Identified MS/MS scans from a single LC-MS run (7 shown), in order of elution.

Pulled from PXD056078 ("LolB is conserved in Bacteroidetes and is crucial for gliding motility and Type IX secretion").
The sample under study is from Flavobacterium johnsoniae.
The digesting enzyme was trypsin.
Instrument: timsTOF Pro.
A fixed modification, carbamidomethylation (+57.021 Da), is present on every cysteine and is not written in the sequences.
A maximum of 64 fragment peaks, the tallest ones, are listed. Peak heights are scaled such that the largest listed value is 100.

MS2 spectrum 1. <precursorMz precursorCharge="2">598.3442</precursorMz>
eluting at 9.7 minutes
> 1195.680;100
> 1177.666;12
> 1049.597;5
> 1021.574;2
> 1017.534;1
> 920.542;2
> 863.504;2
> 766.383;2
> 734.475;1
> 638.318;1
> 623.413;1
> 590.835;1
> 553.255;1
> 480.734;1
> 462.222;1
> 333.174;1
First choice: GVVRPPKEGEK, probability 90%
Formula: C52H90N16O16 | Monoisotopic mass: 1194.6721 Da | Precursor error: +1.5 ppm | Matched intensity: 84% | Neutral mass: 1194.674 Da | Order not fixed by the main ion series: G1-K7
Peak labels:
> 1195.680;100 = parent
> 1177.666;12 = ?
> 1049.597;5 = b10
> 1021.574;2 = y9-H2O
> 1017.534;1 = ?
> 920.542;2 = b9
> 863.504;2 = b8
> 766.383;2 = ?
> 734.475;1 = b7
> 638.318;1 = ?
> 623.413;1 = ?
> 590.835;1 = ?
> 553.255;1 = ?
> 480.734;1 = ?
> 462.222;1 = y4
> 333.174;1 = y3

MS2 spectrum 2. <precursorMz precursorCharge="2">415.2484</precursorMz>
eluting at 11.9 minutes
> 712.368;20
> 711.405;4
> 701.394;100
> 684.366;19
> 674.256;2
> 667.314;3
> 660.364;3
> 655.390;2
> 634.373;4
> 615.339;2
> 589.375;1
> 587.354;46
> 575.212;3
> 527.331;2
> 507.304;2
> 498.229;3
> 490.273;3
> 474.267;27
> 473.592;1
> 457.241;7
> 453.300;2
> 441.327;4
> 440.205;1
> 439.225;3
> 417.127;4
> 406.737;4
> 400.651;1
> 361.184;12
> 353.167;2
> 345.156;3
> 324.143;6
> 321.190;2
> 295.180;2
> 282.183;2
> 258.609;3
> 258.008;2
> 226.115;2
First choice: KNLIGER, probability 99%
Formula: C35H64N12O11 | Monoisotopic mass: 828.4818 Da | Precursor error: +0.6 ppm | Matched intensity: 71% | Neutral mass: 828.482 Da | Order not fixed by the main ion series: G5-E6
Peak labels:
> 712.368;20 = ?
> 711.405;4 = ?
> 701.394;100 = y6
> 684.366;19 = y6-NH3
> 674.256;2 = ?
> 667.314;3 = ?
> 660.364;3 = ?
> 655.390;2 = b6
> 634.373;4 = ?
> 615.339;2 = ?
> 589.375;1 = ?
> 587.354;46 = y5
> 575.212;3 = ?
> 527.331;2 = ?
> 507.304;2 = ?
> 498.229;3 = ?
> 490.273;3 = ?
> 474.267;27 = y4
> 473.592;1 = ?
> 457.241;7 = y4-NH3
> 453.300;2 = ?
> 441.327;4 = ?
> 440.205;1 = ?
> 439.225;3 = ?
> 417.127;4 = ?
> 406.737;4 = parent-NH3(2+)
> 400.651;1 = ?
> 361.184;12 = y3
> 353.167;2 = ?
> 345.156;3 = ?
> 324.143;6 = ?
> 321.190;2 = ?
> 295.180;2 = ?
> 282.183;2 = ?
> 258.609;3 = ?
> 258.008;2 = ?
> 226.115;2 = b2-NH3

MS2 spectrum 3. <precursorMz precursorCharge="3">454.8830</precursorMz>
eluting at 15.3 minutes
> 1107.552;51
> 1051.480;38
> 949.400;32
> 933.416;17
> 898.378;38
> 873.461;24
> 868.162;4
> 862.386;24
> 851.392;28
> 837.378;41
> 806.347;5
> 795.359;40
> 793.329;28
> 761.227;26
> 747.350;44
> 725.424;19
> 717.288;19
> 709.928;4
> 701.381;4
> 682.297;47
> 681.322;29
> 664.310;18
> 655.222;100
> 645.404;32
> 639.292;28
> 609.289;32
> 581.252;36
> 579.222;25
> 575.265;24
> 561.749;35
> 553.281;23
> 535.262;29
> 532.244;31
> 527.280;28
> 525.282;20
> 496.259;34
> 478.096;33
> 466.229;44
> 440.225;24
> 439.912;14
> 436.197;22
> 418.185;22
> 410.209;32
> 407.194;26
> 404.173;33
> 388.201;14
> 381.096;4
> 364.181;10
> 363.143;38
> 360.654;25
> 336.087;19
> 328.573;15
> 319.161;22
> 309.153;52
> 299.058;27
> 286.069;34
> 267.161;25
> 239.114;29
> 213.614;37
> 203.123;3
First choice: GTTHGVQTDFDGK, probability 90%
Formula: C57H87N17O22 | Monoisotopic mass: 1361.6212 Da | Precursor error: +4.4 ppm | Matched intensity: 18% | Neutral mass: 1361.627 Da | Order not fixed by the main ion series: G1-V6, D11-K13
Peak labels:
> 1107.552;51 = ?
> 1051.480;38 = ?
> 949.400;32 = ?
> 933.416;17 = ?
> 898.378;38 = ?
> 873.461;24 = ?
> 868.162;4 = ?
> 862.386;24 = ?
> 851.392;28 = ?
> 837.378;41 = ?
> 806.347;5 = ?
> 795.359;40 = ?
> 793.329;28 = y7-NH3
> 761.227;26 = ?
> 747.350;44 = ?
> 725.424;19 = ?
> 717.288;19 = ?
> 709.928;4 = ?
> 701.381;4 = ?
> 682.297;47 = y6
> 681.322;29 = b7
> 664.310;18 = b7-NH3
> 655.222;100 = ?
> 645.404;32 = ?
> 639.292;28 = ?
> 609.289;32 = ?
> 581.252;36 = y5
> 579.222;25 = ?
> 575.265;24 = ?
> 561.749;35 = ?
> 553.281;23 = b6
> 535.262;29 = b6-H2O
> 532.244;31 = ?
> 527.280;28 = ?
> 525.282;20 = ?
> 496.259;34 = ?
> 478.096;33 = ?
> 466.229;44 = y4
> 440.225;24 = ?
> 439.912;14 = ?
> 436.197;22 = b5-H2O
> 418.185;22 = ?
> 410.209;32 = ?
> 407.194;26 = ?
> 404.173;33 = ?
> 388.201;14 = ?
> 381.096;4 = ?
> 364.181;10 = ?
> 363.143;38 = ?
> 360.654;25 = ?
> 336.087;19 = ?
> 328.573;15 = ?
> 319.161;22 = y3
> 309.153;52 = ?
> 299.058;27 = ?
> 286.069;34 = ?
> 267.161;25 = ?
> 239.114;29 = ?
> 213.614;37 = ?
> 203.123;3 = ?

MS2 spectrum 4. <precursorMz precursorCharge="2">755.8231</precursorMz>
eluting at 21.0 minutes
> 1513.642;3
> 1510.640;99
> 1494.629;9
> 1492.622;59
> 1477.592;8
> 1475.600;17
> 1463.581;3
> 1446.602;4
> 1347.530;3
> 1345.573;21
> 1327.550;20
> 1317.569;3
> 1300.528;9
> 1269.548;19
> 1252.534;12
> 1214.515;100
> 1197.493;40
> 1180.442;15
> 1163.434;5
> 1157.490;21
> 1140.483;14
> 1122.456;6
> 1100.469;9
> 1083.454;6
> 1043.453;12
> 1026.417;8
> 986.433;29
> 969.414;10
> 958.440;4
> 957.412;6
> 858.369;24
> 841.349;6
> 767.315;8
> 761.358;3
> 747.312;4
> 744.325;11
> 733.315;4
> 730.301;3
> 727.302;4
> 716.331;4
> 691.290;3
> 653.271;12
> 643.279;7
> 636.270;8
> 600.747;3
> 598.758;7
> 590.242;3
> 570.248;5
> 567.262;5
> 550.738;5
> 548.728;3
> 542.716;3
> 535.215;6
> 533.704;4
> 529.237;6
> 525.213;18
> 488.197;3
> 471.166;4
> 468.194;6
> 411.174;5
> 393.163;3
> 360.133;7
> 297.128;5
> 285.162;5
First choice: QREDNTNQGGGGMF, probability 99%
Formula: C59H91N21O24S | Monoisotopic mass: 1509.6267 Da | Precursor error: +3.3 ppm | Matched intensity: 69% | Neutral mass: 1509.632 Da | Order not fixed by the main ion series: Q1-R2, E3-D4
Peak labels:
> 1513.642;3 = ?
> 1510.640;99 = parent
> 1494.629;9 = ?
> 1492.622;59 = ?
> 1477.592;8 = ?
> 1475.600;17 = ?
> 1463.581;3 = ?
> 1446.602;4 = ?
> 1347.530;3 = ?
> 1345.573;21 = b13
> 1327.550;20 = b13-H2O
> 1317.569;3 = a13
> 1300.528;9 = ?
> 1269.548;19 = ?
> 1252.534;12 = ?
> 1214.515;100 = b12
> 1197.493;40 = b12-NH3
> 1180.442;15 = ?
> 1163.434;5 = ?
> 1157.490;21 = b11
> 1140.483;14 = b11-NH3
> 1122.456;6 = ?
> 1100.469;9 = b10
> 1083.454;6 = b10-NH3
> 1043.453;12 = b9
> 1026.417;8 = b9-NH3
> 986.433;29 = b8
> 969.414;10 = b8-NH3
> 958.440;4 = a8
> 957.412;6 = ?
> 858.369;24 = b7
> 841.349;6 = b7-NH3
> 767.315;8 = y8
> 761.358;3 = ?
> 747.312;4 = parent-NH3(2+)
> 744.325;11 = b6
> 733.315;4 = ?
> 730.301;3 = ?
> 727.302;4 = b6-NH3
> 716.331;4 = a6
> 691.290;3 = ?
> 653.271;12 = y7
> 643.279;7 = b5
> 636.270;8 = ?
> 600.747;3 = ?
> 598.758;7 = b12-H2O(2+)
> 590.242;3 = ?
> 570.248;5 = b11-H2O(2+)
> 567.262;5 = ?
> 550.738;5 = b10(2+)
> 548.728;3 = ?
> 542.716;3 = ?
> 535.215;6 = ?
> 533.704;4 = ?
> 529.237;6 = b4
> 525.213;18 = y6
> 488.197;3 = ?
> 471.166;4 = ?
> 468.194;6 = y5
> 411.174;5 = y4
> 393.163;3 = ?
> 360.133;7 = ?
> 297.128;5 = y2
> 285.162;5 = b2

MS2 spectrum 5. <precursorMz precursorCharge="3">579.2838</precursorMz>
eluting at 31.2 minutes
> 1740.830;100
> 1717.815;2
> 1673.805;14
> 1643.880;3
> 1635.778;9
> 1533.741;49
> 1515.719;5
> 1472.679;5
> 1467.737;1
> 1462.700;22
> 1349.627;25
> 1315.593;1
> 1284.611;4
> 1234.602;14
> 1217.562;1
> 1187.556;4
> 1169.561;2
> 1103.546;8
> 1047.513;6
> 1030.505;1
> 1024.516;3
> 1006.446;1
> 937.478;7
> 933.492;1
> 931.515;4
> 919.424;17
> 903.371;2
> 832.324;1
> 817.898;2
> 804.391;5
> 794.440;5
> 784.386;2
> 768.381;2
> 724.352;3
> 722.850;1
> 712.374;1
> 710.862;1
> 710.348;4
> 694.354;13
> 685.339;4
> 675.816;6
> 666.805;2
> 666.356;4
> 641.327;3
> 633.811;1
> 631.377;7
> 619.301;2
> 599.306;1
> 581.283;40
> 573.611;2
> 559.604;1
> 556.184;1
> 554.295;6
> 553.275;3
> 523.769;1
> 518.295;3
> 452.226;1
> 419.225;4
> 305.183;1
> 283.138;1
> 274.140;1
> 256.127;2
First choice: TTAIDMGDHYLVNGTK, probability 99%
Formula: C74H118N20O26S | Monoisotopic mass: 1734.8247 Da | Precursor error: +2.8 ppm | Matched intensity: 36% | Neutral mass: 1734.830 Da | Order not fixed by the main ion series: G14-K16
Peak labels:
> 1740.830;100 = ?
> 1717.815;2 = ?
> 1673.805;14 = ?
> 1643.880;3 = ?
> 1635.778;9 = ?
> 1533.741;49 = y14
> 1515.719;5 = y14-H2O
> 1472.679;5 = ?
> 1467.737;1 = ?
> 1462.700;22 = y13
> 1349.627;25 = y12
> 1315.593;1 = ?
> 1284.611;4 = ?
> 1234.602;14 = y11
> 1217.562;1 = y11-NH3
> 1187.556;4 = ?
> 1169.561;2 = ?
> 1103.546;8 = y10
> 1047.513;6 = ?
> 1030.505;1 = ?
> 1024.516;3 = ?
> 1006.446;1 = ?
> 937.478;7 = ?
> 933.492;1 = ?
> 931.515;4 = y8
> 919.424;17 = ?
> 903.371;2 = ?
> 832.324;1 = ?
> 817.898;2 = y15(2+)
> 804.391;5 = ?
> 794.440;5 = y7
> 784.386;2 = ?
> 768.381;2 = ?
> 724.352;3 = ?
> 722.850;1 = y13-H2O(2+)
> 712.374;1 = ?
> 710.862;1 = ?
> 710.348;4 = ?
> 694.354;13 = ?
> 685.339;4 = ?
> 675.816;6 = ?
> 666.805;2 = y12-NH3(2+)
> 666.356;4 = ?
> 641.327;3 = ?
> 633.811;1 = ?
> 631.377;7 = y6
> 619.301;2 = ?
> 599.306;1 = ?
> 581.283;40 = ?
> 573.611;2 = parent-NH3(3+)
> 559.604;1 = ?
> 556.184;1 = ?
> 554.295;6 = ?
> 553.275;3 = ?
> 523.769;1 = y9(2+)
> 518.295;3 = y5
> 452.226;1 = ?
> 419.225;4 = y4
> 305.183;1 = y3
> 283.138;1 = ?
> 274.140;1 = b3
> 256.127;2 = b3-H2O

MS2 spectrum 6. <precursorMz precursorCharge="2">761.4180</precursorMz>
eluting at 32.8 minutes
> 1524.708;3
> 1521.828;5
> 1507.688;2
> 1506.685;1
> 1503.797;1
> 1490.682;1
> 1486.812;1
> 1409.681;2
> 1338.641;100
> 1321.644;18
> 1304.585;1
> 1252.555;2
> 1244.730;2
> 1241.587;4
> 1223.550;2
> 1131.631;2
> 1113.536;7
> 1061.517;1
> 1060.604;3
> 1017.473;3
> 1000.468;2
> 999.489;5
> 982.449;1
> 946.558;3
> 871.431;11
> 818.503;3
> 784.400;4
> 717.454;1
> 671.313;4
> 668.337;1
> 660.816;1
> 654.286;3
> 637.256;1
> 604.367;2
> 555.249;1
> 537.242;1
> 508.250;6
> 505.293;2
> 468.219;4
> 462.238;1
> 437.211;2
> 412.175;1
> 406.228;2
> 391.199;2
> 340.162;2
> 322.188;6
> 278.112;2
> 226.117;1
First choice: YNLANQTIVVTASK, probability 90%
Formula: C67H112N18O22 | Monoisotopic mass: 1520.8199 Da | Precursor error: +1.0 ppm | Matched intensity: 13% | Neutral mass: 1520.821 Da | Order not fixed by the main ion series: Y1-N2, T11-K14
Peak labels:
> 1524.708;3 = ?
> 1521.828;5 = parent
> 1507.688;2 = ?
> 1506.685;1 = ?
> 1503.797;1 = ?
> 1490.682;1 = ?
> 1486.812;1 = ?
> 1409.681;2 = ?
> 1338.641;100 = ?
> 1321.644;18 = ?
> 1304.585;1 = ?
> 1252.555;2 = ?
> 1244.730;2 = y12
> 1241.587;4 = ?
> 1223.550;2 = ?
> 1131.631;2 = y11
> 1113.536;7 = ?
> 1061.517;1 = ?
> 1060.604;3 = y10
> 1017.473;3 = ?
> 1000.468;2 = ?
> 999.489;5 = ?
> 982.449;1 = ?
> 946.558;3 = y9
> 871.431;11 = ?
> 818.503;3 = y8
> 784.400;4 = ?
> 717.454;1 = y7
> 671.313;4 = ?
> 668.337;1 = ?
> 660.816;1 = ?
> 654.286;3 = ?
> 637.256;1 = ?
> 604.367;2 = y6
> 555.249;1 = ?
> 537.242;1 = ?
> 508.250;6 = ?
> 505.293;2 = y5
> 468.219;4 = ?
> 462.238;1 = b4
> 437.211;2 = ?
> 412.175;1 = ?
> 406.228;2 = y4
> 391.199;2 = b3
> 340.162;2 = ?
> 322.188;6 = ?
> 278.112;2 = b2
> 226.117;1 = ?

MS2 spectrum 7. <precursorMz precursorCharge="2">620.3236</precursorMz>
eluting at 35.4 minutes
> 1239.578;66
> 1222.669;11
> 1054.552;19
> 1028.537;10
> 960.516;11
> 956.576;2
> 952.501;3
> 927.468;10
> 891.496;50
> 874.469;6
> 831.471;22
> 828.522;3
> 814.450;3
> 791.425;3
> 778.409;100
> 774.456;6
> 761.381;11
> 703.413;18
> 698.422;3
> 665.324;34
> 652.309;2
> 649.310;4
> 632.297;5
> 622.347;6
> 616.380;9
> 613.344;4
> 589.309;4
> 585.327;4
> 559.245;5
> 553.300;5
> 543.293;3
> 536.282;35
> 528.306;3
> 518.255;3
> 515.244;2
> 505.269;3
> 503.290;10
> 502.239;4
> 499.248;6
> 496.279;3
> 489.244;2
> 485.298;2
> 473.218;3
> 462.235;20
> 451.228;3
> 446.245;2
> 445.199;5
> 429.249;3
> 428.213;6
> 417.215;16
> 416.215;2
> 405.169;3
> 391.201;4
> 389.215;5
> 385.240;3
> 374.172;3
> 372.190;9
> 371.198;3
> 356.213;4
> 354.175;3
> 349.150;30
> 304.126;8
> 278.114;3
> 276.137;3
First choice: ANYILEFQNK, probability 99%
Formula: C57H86N14O17 | Monoisotopic mass: 1238.6295 Da | Precursor error: +2.5 ppm | Matched intensity: 49% | Neutral mass: 1238.633 Da | Order not fixed by the main ion series: A1-N2, Q8-K10
Peak labels:
> 1239.578;66 = ?
> 1222.669;11 = ?
> 1054.552;19 = y8
> 1028.537;10 = ?
> 960.516;11 = ?
> 956.576;2 = ?
> 952.501;3 = ?
> 927.468;10 = ?
> 891.496;50 = y7
> 874.469;6 = y7-NH3
> 831.471;22 = ?
> 828.522;3 = ?
> 814.450;3 = ?
> 791.425;3 = ?
> 778.409;100 = y6
> 774.456;6 = ?
> 761.381;11 = y6-NH3
> 703.413;18 = ?
> 698.422;3 = ?
> 665.324;34 = y5
> 652.309;2 = ?
> 649.310;4 = ?
> 632.297;5 = ?
> 622.347;6 = ?
> 616.380;9 = ?
> 613.344;4 = ?
> 589.309;4 = ?
> 585.327;4 = ?
> 559.245;5 = ?
> 553.300;5 = ?
> 543.293;3 = ?
> 536.282;35 = y4
> 528.306;3 = ?
> 518.255;3 = ?
> 515.244;2 = ?
> 505.269;3 = ?
> 503.290;10 = ?
> 502.239;4 = ?
> 499.248;6 = ?
> 496.279;3 = ?
> 489.244;2 = ?
> 485.298;2 = ?
> 473.218;3 = ?
> 462.235;20 = b4
> 451.228;3 = ?
> 446.245;2 = y7(2+)
> 445.199;5 = ?
> 429.249;3 = ?
> 428.213;6 = ?
> 417.215;16 = ?
> 416.215;2 = ?
> 405.169;3 = ?
> 391.201;4 = ?
> 389.215;5 = y3
> 385.240;3 = ?
> 374.172;3 = ?
> 372.190;9 = y3-NH3
> 371.198;3 = ?
> 356.213;4 = ?
> 354.175;3 = ?
> 349.150;30 = b3
> 304.126;8 = ?
> 278.114;3 = internal NY
> 276.137;3 = ?